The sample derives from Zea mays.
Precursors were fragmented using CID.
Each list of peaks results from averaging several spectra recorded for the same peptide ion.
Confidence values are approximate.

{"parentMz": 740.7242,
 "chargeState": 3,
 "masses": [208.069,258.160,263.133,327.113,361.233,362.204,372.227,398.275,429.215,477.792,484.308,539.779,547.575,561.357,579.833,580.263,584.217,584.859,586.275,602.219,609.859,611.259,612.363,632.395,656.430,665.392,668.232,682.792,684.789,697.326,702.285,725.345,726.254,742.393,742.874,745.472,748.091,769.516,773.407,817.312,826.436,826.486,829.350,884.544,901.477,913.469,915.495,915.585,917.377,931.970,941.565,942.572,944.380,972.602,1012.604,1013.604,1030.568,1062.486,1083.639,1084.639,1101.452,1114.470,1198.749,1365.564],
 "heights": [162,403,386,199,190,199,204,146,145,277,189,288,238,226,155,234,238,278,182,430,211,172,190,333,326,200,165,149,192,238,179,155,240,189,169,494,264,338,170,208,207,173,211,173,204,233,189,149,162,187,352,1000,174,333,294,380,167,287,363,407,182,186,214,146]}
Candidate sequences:
#1 YVVPMSNGDVDAGGLLATVLTK, probable
PTMs: none; Calculated mass: 2219.1508 Da; Explained intensity: 18%; Residues whose order the peaks leave open: Y1-V2, P4-V10, D11-A12, G14-L15, T18-K22
Peaks accounted for: 745.472 [y7] | 263.133 [b2] | 632.395 [y6] | 972.602 [y10] | 1062.486 [b10] | 477.792 [y10-H2O^2] | 561.357 [y5] | 362.204 [b3] | 579.833 [y12^2] | 915.585 [y9]